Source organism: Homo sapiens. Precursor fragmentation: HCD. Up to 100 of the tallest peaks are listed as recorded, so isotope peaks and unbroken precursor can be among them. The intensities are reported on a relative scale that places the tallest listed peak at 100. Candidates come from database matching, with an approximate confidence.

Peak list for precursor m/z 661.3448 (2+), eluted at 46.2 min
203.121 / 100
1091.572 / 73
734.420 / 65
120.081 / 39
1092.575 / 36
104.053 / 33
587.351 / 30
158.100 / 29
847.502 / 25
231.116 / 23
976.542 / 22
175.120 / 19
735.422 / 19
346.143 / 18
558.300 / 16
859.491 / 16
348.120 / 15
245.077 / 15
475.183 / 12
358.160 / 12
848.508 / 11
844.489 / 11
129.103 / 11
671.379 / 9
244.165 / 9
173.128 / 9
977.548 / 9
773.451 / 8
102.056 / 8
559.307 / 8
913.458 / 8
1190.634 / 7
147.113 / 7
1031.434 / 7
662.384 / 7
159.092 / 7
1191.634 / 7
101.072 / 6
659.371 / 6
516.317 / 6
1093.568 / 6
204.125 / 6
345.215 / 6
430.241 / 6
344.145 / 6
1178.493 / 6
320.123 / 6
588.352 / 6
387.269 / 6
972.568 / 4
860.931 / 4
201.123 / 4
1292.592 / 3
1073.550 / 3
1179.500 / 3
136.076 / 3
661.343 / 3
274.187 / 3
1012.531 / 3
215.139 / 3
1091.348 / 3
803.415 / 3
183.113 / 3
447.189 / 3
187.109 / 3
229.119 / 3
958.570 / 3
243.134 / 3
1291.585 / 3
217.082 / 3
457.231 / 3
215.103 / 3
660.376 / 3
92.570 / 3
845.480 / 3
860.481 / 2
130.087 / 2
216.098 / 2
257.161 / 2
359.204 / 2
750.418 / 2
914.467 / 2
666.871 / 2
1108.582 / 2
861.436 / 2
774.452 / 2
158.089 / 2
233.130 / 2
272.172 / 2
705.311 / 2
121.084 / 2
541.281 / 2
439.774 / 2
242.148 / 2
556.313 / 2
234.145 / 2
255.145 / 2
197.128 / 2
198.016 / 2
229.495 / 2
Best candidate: MVDELFAEIVR
Probability correct: 0.99
Modified residues: none; Chemical formula: C59H96N14O18S; Monoisotopic mass: 1320.6748 Da; Order not shown by the fragments: none
Peaks accounted for:
y1: 175.12
y2: 274.19
y3: 387.27
y4: 516.32
y5: 587.35
y6: 734.42
y7: 847.50
y8: 976.54
y9: 1091.57
y10: 1190.63
b2: 231.12
b3: 346.14
b4: 475.18
y2-NH3: 257.16
y6-NH3++: 359.20
a2: 203.12
a4: 447.19
precursor++: 661.34
internal VD-CO: 187.11
internal VD: 215.10
internal EL-CO: 215.14
internal DE-CO: 217.08
internal EL: 243.13
internal DE: 245.08
internal VDE: 344.15
internal DEL: 358.16
internal VDEL: 457.23
E immonium: 102.06
M immonium: 104.05
F immonium: 120.08
F immonium 13C: 121.08
a2 13C: 204.13
y5 13C: 588.35
y6 13C: 735.42
y7 13C: 848.51
y8 13C: 977.55
y9 13C: 1092.58
y10 13C: 1191.63